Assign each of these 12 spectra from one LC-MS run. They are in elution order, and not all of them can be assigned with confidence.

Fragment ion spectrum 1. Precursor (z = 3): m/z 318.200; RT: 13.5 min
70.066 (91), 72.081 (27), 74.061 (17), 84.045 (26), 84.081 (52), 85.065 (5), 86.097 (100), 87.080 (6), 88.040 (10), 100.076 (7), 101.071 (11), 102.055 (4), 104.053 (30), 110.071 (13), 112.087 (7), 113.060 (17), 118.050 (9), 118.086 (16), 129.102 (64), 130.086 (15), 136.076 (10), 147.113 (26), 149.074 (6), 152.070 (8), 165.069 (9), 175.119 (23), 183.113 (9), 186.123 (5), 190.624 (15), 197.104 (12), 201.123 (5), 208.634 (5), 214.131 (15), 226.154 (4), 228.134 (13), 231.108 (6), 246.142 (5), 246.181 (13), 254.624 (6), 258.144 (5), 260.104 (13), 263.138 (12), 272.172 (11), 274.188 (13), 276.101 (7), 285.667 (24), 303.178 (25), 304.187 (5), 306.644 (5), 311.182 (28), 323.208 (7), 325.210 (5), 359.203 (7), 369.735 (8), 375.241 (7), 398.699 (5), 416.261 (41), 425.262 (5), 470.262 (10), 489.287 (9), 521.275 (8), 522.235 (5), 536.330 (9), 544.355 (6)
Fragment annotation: y1 +R at 175.119, y2 +Q at 303.178, y3 +L at 416.261, y3(2+) at 208.634, y4 +K at 544.355, y6(2+) +PP at 369.735, b2 +GR at 214.131, b3 +P at 311.182, b5 +PK at 536.330, b6(2+) +L at 325.210, b2-NH3 at 197.104, internal PPK at 323.208, Imm-P at 70.066, Imm-Q-NH3 at 84.045, Imm-K-NH3 at 84.081, Imm-L/I at 86.097, Imm-Q at 101.071, Imm-R-NH3 at 112.087
Top hit: GRPPKLQR as its M+1 isotope
Assignment confidence: firm, 99%
Formula: C41H74N16O10 | Calculated mass: 950.5774 Da | Source protein: N-acylneuraminate cytidylyltransferase (CMAS, Q8NFW8) | Species: Homo sapiens | Residues whose order the peaks leave open: G1-R2

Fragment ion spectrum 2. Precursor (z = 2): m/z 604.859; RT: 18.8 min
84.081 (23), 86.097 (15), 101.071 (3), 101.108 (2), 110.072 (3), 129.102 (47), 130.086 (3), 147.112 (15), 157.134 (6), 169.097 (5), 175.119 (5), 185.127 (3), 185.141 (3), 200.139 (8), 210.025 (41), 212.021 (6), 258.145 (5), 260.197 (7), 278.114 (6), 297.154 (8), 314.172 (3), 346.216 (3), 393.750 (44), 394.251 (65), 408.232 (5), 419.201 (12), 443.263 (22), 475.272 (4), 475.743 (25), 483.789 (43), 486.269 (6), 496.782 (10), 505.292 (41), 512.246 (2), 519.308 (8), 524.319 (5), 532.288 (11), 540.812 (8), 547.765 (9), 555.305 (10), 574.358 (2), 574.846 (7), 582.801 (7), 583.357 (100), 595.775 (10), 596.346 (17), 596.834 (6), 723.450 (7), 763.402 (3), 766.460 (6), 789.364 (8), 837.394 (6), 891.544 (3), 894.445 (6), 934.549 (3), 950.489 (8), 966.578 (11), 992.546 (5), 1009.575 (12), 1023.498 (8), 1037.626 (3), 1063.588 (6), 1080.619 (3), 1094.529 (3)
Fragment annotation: y1 +K at 147.112, y4 +PAQ at 443.263, y9 at 1009.575, y9(2+) at 505.292, y10 +A at 1080.619, y10(2+) at 540.812, b2 +KA at 200.139, b7 at 766.460, b9 +PA at 934.549, y1-H2O at 129.102, y1-NH3 at 130.086, y2-NH3 at 258.145, y9-NH3 at 992.546, y9-NH3(2+) at 496.782, y10-NH3 at 1063.588, a1 at 101.108, precursor-NH3(2+) at 596.346, internal PAQ at 297.154, Imm-K-NH3 at 84.081, Imm-Q at 101.071
Top hit: KAPAQK(carb)VPAQK
Assignment confidence: good, 85%
Formula: C53H93N17O15 | Calculated mass: 1207.7037 Da | Source protein: Large ribosomal subunit protein eL14 (RPL14, P50914) | Species: Homo sapiens | Residues whose order the peaks leave open: P3-V7, P8-A9

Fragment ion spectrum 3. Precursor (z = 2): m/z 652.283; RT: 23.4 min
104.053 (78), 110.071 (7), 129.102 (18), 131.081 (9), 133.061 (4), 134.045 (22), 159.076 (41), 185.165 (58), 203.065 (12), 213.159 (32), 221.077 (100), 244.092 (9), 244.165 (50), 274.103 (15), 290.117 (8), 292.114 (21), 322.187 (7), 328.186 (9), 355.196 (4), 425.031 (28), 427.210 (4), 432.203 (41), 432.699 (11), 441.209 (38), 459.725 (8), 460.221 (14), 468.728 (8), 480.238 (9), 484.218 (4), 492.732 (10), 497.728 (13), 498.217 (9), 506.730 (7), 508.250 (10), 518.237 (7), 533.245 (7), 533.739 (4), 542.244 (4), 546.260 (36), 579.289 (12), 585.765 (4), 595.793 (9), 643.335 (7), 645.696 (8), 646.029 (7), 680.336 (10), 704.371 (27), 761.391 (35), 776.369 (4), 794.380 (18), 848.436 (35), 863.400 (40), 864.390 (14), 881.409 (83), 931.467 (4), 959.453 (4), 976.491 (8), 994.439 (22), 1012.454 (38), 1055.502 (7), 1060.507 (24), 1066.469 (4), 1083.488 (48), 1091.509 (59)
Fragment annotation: y1 +D at 134.045, y2 +S at 221.077, y3 +A at 292.114, b3 +ALH at 322.187, b5 +GE at 508.250, b6 +A at 579.289, b7 +T at 680.336, b8 +N at 794.380, b9 +S at 881.409, b9(2+) at 441.209, b10 +M at 1012.454, b10(2+) at 506.730, b11 +A at 1083.488, b11(2+) at 542.244, b12(2+) +S at 585.765, y2-H2O at 203.065, y3-H2O at 274.103, b8-H2O at 776.369, b9-H2O at 863.400, b9-NH3 at 864.390, b9-H2O(2+) at 432.203, b9-NH3(2+) at 432.699, b10-H2O at 994.439, b10-H2O(2+) at 497.728, b10-NH3(2+) at 498.217, b11-NH3 at 1066.469, b11-H2O(2+) at 533.245, b11-NH3(2+) at 533.739, internal AS-CO at 131.081, internal AS at 159.076, internal SMA at 290.117, Imm-M at 104.053, Imm-H at 110.071
Top hit: ALHGEATNSMASD
Assignment confidence: firm, 99%
Formula: C51H82N16O22S | Calculated mass: 1302.5510 Da | Source protein: Double-stranded RNA-specific adenosine deaminase (ADAR, P55265) | Species: Homo sapiens | Termini: one end was not made by the enzyme | Residues whose order the peaks leave open: A1-H3, G4-E5

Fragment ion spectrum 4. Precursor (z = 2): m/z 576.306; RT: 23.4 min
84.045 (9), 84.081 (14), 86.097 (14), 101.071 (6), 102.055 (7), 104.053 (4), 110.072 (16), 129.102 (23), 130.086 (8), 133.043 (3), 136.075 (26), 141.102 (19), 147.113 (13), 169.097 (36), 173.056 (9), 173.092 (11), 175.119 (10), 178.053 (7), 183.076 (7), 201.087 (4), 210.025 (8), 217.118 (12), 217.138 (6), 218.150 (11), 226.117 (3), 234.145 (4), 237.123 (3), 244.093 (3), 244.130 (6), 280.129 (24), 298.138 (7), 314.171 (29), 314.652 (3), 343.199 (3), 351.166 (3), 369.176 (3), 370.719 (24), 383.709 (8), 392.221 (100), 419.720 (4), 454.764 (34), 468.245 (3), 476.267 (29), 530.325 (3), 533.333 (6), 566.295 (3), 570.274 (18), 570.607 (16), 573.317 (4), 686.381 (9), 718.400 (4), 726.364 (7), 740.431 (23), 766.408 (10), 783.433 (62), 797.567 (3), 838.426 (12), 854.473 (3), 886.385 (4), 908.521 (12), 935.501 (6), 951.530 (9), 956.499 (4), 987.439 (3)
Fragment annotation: y1 +K at 147.113, y2 +A at 218.150, y6 at 686.381, y7 +P at 783.433, y7(2+) at 392.221, y8 +A at 854.473, y9 +P at 951.530, y9(2+) at 476.267, b2 +EA at 201.087, b3 +P at 298.138, b4 +A at 369.176, y1-H2O at 129.102, y1-NH3 at 130.086, y7-NH3 at 766.408, y7-NH3(2+) at 383.709, b2-H2O at 183.076, b3-H2O at 280.129, b4-H2O at 351.166, a1 at 102.055, a2 at 173.092, internal AP-CO at 141.102, internal AP at 169.097, internal PPK(carb)AE at 566.295, Imm-E-H2O at 84.045, Imm-K-NH3 at 84.081
Top hit: EAPAPPK(carb)AEAK
Assignment confidence: good, 85%
Formula: C50H82N14O17 | Calculated mass: 1150.5982 Da | Source protein: Large ribosomal subunit protein uL23 (RPL23A, P62750) | Species: Homo sapiens | Residues whose order the peaks leave open: E1-A2, P6-E9

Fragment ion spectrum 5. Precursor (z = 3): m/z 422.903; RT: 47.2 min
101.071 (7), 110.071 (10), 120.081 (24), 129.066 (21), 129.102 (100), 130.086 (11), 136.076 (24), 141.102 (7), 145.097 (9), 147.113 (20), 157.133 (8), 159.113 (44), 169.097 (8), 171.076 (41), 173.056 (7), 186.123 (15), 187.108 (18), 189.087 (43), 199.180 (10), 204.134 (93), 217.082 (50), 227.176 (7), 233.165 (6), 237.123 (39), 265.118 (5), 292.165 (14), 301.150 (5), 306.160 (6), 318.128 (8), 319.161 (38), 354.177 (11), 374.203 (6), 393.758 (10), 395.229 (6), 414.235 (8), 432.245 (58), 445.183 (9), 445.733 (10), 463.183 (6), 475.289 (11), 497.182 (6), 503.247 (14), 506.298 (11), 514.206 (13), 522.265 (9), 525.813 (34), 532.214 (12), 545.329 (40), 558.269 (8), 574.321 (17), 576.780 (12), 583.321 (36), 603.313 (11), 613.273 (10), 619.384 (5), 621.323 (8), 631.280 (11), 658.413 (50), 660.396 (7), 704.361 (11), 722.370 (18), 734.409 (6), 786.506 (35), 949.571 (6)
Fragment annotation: y1 +K at 147.113, y2 +G at 204.134, y3 +N(deam) at 319.161, y4 +L at 432.245, y5 +I at 545.329, y6 +L at 658.413, y7 +K at 786.506, y7(2+) at 393.758, y8 +Y at 949.571, y8(2+) at 475.289, y9(2+) +T at 525.813, y10(2+) +D at 583.321, b2 +TD at 217.082, b3 +T at 318.128, b6 +YKL at 722.370, y1-H2O at 129.102, y1-NH3 at 130.086, y2-H2O at 186.123, y2-NH3 at 187.108, y3-H2O at 301.150, y4-H2O at 414.235, y10-H2O(2+) at 574.321, b4-H2O at 463.183, b6-H2O at 704.361, a2 at 189.087, internal N(deam)G at 173.056, internal LI-CO at 199.180, internal LI at 227.176, internal TY-CO at 237.123, internal TY at 265.118, internal YK at 292.165, internal TYKL at 506.298, Imm-Y at 136.076
Top hit: TDTYKLILN(deam)GK
Assignment confidence: firm, 99%
Formula: C57H95N13O19 | Calculated mass: 1265.6867 Da | Source protein: Immunoglobulin G-binding protein G (spg, P06654) | Species: Streptococcus sp. | Residues whose order the peaks leave open: none

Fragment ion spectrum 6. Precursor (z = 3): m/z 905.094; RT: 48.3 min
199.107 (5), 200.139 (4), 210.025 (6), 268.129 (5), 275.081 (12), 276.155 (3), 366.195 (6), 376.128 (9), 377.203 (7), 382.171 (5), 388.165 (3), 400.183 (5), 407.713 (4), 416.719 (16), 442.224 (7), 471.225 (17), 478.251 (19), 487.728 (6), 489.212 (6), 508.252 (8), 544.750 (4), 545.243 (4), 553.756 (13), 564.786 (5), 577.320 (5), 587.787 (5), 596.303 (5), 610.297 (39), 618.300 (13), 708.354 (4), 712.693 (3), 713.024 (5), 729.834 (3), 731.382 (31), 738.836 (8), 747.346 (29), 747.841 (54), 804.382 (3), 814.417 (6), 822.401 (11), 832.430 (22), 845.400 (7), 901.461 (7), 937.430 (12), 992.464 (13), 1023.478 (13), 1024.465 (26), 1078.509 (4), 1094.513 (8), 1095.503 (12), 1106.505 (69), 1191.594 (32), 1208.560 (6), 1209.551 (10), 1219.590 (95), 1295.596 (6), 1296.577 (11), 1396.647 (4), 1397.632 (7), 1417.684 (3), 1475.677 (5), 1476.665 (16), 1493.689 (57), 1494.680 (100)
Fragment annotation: y2 +EK at 276.155, y3 +T at 377.203, y4 +T at 478.251, y5 +V at 577.320, y6 +M at 708.354, y7 +N at 822.401, y8 +N(deam) at 937.430, y9 +S at 1024.465, y10 +A at 1095.503, y11 +N at 1209.551, y12 +S at 1296.577, y13 +T at 1397.632, y14 +P at 1494.680, y14(2+) at 747.841, y15(2+) +I at 804.382, b5 at 618.300, b6 +L at 731.382, b6(2+) at 366.195, b7 +T at 832.430, b7(2+) at 416.719, b8 +C(cam) at 992.464, b9 +N at 1106.505, b9(2+) at 553.756, b10 +I at 1219.590, b10(2+) at 610.297, b12 +PT at 1417.684, b15(2+) +SNA at 845.400, y14-H2O at 1476.665, y14-H2O(2+) at 738.836, b7-H2O at 814.417, b7-H2O(2+) at 407.713, b8-H2O(2+) at 487.728, b9-H2O(2+) at 544.750, b9-NH3(2+) at 545.243, a9 at 1078.509, a10 at 1191.594, internal PT at 199.107, internal C(cam)N at 275.081, internal TC(cam)N at 376.128, internal C(cam)NI at 388.165, internal PTSN at 400.183, internal LTC(cam)N at 489.212
Top hit: RNAEFLTC(cam)NIPTSNASN(deam)NMVTTEK
Assignment confidence: fair, 80%
Other possibilities: RNAEFLTC(cam)NIPTSNASNNMVTTEK as its M+1 isotope [speculative, 10%]
A deamidated peptide is hard to tell from a heavier isotope of the unmodified one.
Source protein: Double-stranded RNA-specific adenosine deaminase (ADAR, P55265) | Species: Homo sapiens

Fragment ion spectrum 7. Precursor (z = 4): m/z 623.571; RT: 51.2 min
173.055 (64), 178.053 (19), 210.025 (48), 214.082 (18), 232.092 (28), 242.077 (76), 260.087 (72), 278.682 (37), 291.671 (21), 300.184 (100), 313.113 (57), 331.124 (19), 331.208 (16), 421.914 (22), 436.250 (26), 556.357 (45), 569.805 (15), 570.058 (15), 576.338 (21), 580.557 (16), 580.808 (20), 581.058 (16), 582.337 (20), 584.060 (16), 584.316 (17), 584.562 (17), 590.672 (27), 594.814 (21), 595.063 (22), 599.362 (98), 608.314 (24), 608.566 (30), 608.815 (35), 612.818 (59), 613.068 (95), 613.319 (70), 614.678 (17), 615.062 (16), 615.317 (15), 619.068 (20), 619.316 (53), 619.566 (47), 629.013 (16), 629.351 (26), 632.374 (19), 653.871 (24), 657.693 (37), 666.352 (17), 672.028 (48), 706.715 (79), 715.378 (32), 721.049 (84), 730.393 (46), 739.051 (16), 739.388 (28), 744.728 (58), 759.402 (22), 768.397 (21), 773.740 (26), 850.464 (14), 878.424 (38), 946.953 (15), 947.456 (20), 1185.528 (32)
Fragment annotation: y3 +VGR at 331.208, y5 +PK(carb) at 599.362, y5(2+) at 300.184, y7 +NH at 850.464, y11(2+) at 653.871, y11(3+) at 436.250, y15(3+) at 590.672, y16(3+) +D at 629.013, y17(3+) +E at 672.028, y18(3+) +F at 721.049, y19(3+) +A at 744.728, y20(3+) +S at 773.740, y20(4+) at 580.557, y21(4+) +G at 594.814, b2 +DG at 173.055, b3 +S at 260.087, b4 +A at 331.124, b11 at 1185.528, b16(2+) at 878.424, b17(2+) +H at 946.953, y5-NH3 at 582.337, y5-NH3(2+) at 291.671, b3-H2O at 242.077, b4-H2O at 313.113, a3 at 232.092, precursor-H2O(4+) at 619.068, precursor-NH3(4+) at 619.316, y20(4+) M+1 at 580.808, y20(4+) M+2 at 581.058, y21(4+) M+1 at 595.063, precursor-NH3(4+) M+1 at 619.566, y16(3+) M+1 at 629.351, b17(2+) M+1 at 947.456
Top hit: DGSAFEDGLRHPFIVNHPK(carb)VGR
Assignment confidence: good, 85%
Formula: C110H167N35O32 | Calculated mass: 2490.2516 Da | Source protein: Double-stranded RNA-specific adenosine deaminase (ADAR, P55265) | Species: Homo sapiens | Residues whose order the peaks leave open: G8-H11, P12-V15, P18-K19, V20-R22

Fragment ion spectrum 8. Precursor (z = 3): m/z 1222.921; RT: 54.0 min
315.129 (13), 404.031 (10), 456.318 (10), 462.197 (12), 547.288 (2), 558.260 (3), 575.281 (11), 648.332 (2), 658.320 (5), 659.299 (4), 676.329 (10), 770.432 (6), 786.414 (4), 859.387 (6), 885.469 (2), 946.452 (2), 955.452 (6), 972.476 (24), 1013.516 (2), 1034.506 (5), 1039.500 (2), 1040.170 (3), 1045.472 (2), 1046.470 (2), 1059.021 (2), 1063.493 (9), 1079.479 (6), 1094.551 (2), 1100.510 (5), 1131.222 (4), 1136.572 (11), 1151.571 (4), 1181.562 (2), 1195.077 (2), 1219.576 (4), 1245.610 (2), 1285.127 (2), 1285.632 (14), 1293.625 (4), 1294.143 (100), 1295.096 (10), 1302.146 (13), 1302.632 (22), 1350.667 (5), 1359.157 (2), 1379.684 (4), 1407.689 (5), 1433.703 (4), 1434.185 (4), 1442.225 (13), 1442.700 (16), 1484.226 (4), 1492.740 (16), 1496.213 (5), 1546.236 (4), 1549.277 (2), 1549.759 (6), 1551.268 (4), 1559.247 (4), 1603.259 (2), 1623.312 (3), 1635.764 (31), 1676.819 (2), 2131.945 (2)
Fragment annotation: y4 at 456.318, y7 +GQE at 770.432, y8 +N(deam) at 885.469, y24(2+) at 1302.632, y25(2+) +I at 1359.157, y27(2+) +C(cam)N at 1496.213, y29(2+) +LT at 1603.259, y30(2+) +F at 1676.819, b3 +NAE at 315.129, b4 +F at 462.197, b5 +L at 575.281, b6 +T at 676.329, b9 +C(cam)NI at 1063.493, y19-NH3(2+) at 1059.021, y22-NH3(2+) at 1195.077, y23-NH3(2+) at 1245.610, y24-H2O(2+) at 1293.625, y25-NH3(2+) at 1350.667, y26-NH3(2+) at 1407.689, b5-NH3 at 558.260, b6-H2O at 658.320, b6-NH3 at 659.299, b9-H2O at 1045.472, b9-NH3 at 1046.470, a5 at 547.288, a6 at 648.332
Top hit: NAEFLTC(cam)NIPTSNASNNM(ox)VTTEKVEN(deam)GQEPVIK
Assignment confidence: speculative, 30%
Other possibilities: NAEFLTC(cam)NIPTSNASNNM(ox)VTTEKVENGQEPVIK as its M+1 isotope [speculative, 15%]; NAEFLTC(cam)NIP(ox)TSN(deam)ASNNMVTTEKVENGQEPVIK [speculative, 15%]; NAEFLTC(cam)NIPTSN(deam)ASNNM(ox)VTTEKVENGQEPVIK [speculative, 10%]

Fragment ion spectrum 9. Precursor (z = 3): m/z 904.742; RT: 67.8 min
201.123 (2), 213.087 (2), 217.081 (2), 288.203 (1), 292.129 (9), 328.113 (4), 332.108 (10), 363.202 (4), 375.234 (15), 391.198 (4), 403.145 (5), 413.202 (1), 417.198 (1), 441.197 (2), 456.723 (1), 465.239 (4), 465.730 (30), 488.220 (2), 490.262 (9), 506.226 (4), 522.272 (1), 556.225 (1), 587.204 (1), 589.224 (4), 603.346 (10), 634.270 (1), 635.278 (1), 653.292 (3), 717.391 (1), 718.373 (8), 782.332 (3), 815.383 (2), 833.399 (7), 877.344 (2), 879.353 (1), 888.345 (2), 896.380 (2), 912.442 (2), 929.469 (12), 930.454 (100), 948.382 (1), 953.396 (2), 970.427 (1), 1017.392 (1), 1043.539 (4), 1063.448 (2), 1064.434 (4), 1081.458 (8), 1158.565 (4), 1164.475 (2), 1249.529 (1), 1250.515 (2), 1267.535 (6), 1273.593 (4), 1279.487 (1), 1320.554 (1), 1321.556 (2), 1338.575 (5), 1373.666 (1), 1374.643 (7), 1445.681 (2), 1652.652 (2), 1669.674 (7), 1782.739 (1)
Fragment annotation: y2 +IR at 288.203, y3 +S at 375.234, y4 +N(deam) at 490.262, y5 +L at 603.346, y6 +D at 718.373, y7 +D at 833.399, y8 +P at 930.454, y8(2+) at 465.730, y9 +I at 1043.539, y9(2+) at 522.272, y10 +D at 1158.565, y11 +D at 1273.593, y12 +T at 1374.643, y13 +A at 1445.681, b3 +AGY at 292.129, b4 +V at 391.198, b5 +D at 506.226, b6 +F at 653.292, b7 +E at 782.332, b8 +N at 896.380, b9 +G at 953.396, b10 +Q at 1081.458, b11 +W at 1267.535, b12 +A at 1338.575, b15 +TDD at 1669.674, y7-H2O at 815.383, y8-H2O at 912.442, y8-H2O(2+) at 456.723, b6-H2O at 635.278, b8-NH3 at 879.353, b10-H2O at 1063.448, b10-NH3 at 1064.434, b11-H2O at 1249.529, b11-NH3 at 1250.515, b12-H2O at 1320.554, b12-NH3 at 1321.556, b15-NH3 at 1652.652, a4 at 363.202, internal SI at 201.123, internal PD at 213.087, internal TD at 217.081, internal PDD at 328.113, internal TDD at 332.108, internal ATDD at 403.145, internal DDIP at 441.197, internal PDDLN(deam) at 556.225
Top hit: AGYVDFENGQWATDDIPDDLN(deam)SIR
Assignment confidence: firm, 99%
Formula: C118H170N30O44 | Calculated mass: 2711.1987 Da | Source protein: Double-stranded RNA-specific adenosine deaminase (ADAR, P55265) | Species: Homo sapiens | Residues whose order the peaks leave open: A1-Y3, I23-R24

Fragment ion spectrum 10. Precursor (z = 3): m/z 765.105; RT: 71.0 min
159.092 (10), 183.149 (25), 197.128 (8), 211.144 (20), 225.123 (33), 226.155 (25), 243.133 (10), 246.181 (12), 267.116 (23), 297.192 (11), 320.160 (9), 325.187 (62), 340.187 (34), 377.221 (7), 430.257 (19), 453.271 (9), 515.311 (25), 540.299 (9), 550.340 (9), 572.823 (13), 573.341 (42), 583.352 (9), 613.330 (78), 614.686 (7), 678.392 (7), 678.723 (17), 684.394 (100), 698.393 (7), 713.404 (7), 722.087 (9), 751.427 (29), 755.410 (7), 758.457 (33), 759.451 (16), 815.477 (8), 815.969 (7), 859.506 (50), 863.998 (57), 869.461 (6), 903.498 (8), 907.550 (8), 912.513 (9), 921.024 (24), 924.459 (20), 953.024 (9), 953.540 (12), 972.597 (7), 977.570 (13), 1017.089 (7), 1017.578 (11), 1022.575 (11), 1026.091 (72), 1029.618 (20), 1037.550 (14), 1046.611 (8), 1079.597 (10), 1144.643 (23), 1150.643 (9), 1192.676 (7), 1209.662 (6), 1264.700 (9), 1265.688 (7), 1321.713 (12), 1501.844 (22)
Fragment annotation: y2 +VK at 246.181, y3 +M at 377.221, y5 +PV at 573.341, y7 +GK at 758.457, y8 +T at 859.506, y8(2+) at 430.257, y9 +L at 972.597, y10 +G at 1029.618, y10(2+) at 515.311, b11 at 1264.700, b12 +G at 1321.713, y19-NH3(2+) at 1017.089, internal PLN at 325.187
Top hit: (carb)-SLPLNPKPFLNGLTGKPVMVK
Assignment confidence: speculative, 35%

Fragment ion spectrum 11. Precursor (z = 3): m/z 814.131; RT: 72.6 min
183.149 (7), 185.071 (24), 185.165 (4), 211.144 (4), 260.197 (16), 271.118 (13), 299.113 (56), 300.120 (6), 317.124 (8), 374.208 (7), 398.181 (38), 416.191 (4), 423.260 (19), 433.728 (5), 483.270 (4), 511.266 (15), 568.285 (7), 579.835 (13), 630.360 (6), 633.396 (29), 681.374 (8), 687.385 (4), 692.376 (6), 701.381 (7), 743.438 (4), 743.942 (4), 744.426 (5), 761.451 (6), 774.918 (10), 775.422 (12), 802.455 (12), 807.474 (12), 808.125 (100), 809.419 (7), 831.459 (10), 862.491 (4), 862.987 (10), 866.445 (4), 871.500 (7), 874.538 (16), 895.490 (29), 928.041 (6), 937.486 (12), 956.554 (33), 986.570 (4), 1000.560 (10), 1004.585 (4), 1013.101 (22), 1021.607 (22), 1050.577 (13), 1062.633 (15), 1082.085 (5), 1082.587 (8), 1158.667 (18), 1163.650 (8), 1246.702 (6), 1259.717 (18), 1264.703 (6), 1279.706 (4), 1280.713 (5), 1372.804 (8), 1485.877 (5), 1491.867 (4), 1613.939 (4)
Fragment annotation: y2 +LK at 260.197, y3 +Y at 423.260, y5 +PI at 633.396, y6 +Q at 761.451, y7 +L at 874.538, y8 +F at 1021.607, y9 +H at 1158.667, y9(2+) at 579.835, y10 +T at 1259.717, y10(2+) at 630.360, y11 +L at 1372.804, y12 +L at 1485.877, y12(2+) at 743.438, y14 +GA at 1613.939, y14(2+) at 807.474, y15(2+) +Q at 871.500, y16(2+) +L at 928.041, y17(2+) +G at 956.554, y18(2+) +L at 1013.101, y19(2+) +V at 1062.633, b2 +W(ox)N at 317.124, b3 +V at 416.191, y6-NH3 at 744.426, y8-NH3 at 1004.585, y15-H2O(2+) at 862.491, y15-NH3(2+) at 862.987, b2-H2O at 299.113, b3-H2O at 398.181, b4-H2O at 511.266, b5-H2O at 568.285, b6-H2O at 681.374, b7-H2O at 809.419, b8-H2O at 866.445, b9-H2O at 937.486, b10-H2O at 1050.577, b11-H2O at 1163.650, b12-H2O at 1264.703, b13-H2O(2+) at 701.381, b14-H2O(2+) at 774.918, b15-H2O(2+) at 831.459, b16-H2O(2+) at 895.490, b18-H2O(2+) at 1000.560, b19-H2O(2+) at 1082.085, b19-NH3(2+) at 1082.587, precursor-H2O(3+) at 808.125, internal PI-CO at 183.149, internal PI at 211.144, internal PIY at 374.208, y12(2+) M+1 at 743.942, b14-H2O(2+) M+1 at 775.422
Top hit: W(ox)NVLGLQGALLTHFLQPIYLK
Assignment confidence: fair, 75%

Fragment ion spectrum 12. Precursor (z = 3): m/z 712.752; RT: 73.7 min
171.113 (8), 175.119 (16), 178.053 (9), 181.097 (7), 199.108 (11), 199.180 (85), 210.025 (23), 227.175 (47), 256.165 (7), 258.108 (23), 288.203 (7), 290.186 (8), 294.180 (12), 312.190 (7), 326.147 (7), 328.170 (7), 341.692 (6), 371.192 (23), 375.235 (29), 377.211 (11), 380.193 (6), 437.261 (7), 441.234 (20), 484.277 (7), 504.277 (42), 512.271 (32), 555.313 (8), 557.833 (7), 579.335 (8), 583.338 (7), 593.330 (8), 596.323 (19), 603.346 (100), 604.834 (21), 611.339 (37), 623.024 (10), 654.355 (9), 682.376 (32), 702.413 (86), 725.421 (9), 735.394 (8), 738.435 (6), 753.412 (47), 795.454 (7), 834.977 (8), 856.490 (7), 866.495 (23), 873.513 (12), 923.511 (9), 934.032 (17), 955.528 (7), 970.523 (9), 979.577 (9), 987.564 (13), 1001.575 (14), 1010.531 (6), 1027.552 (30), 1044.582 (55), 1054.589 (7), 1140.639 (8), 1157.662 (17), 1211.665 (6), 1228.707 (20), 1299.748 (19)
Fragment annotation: y1 +R at 175.119, y2 +L at 288.203, y3 +S at 375.235, y4 +E at 504.277, y5 +V at 603.346, y6 +V at 702.413, y7 +K(carb) at 873.513, y7(2+) at 437.261, y8 +N at 987.564, y9 +G at 1044.582, y10 +L at 1157.662, y10(2+) at 579.335, y11 +A at 1228.707, y12 +A at 1299.748, y16(2+) at 856.490, b2 +IL at 227.175, b7 at 738.435, b10 +VAA at 979.577, y8-NH3 at 970.523, y9-NH3 at 1027.552, y10-NH3 at 1140.639, y11-NH3 at 1211.665, a2 at 199.180, internal AV at 171.113, internal PT-H2O at 181.097, internal PT at 199.108, internal AAL at 256.165, internal LPT-H2O at 294.180, internal LPT at 312.190, internal EAVA at 371.192, internal PTLE at 441.234, internal PTLEA at 512.271, internal PTLEAV at 611.339
Top hit: ILPTLEAVAALGNK(carb)VVESLR
Assignment confidence: good, 90%
Formula: C95H166N26O29 | Calculated mass: 2135.2314 Da | Source protein: Interleukin enhancer-binding factor 2 (ILF2, Q12905) | Species: Homo sapiens | Residues whose order the peaks leave open: P3-T4, L5-A7

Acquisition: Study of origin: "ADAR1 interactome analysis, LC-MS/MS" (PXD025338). Species: Homo sapiens. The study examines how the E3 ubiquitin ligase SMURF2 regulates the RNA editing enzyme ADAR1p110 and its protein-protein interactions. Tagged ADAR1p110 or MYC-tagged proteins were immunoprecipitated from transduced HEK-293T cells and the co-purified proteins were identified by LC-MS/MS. Recorded for this sample: strain: HEK-293T; material: cells. The sample was digested using trypsin. Instrument: Q Exactive; fragmentation: HCD.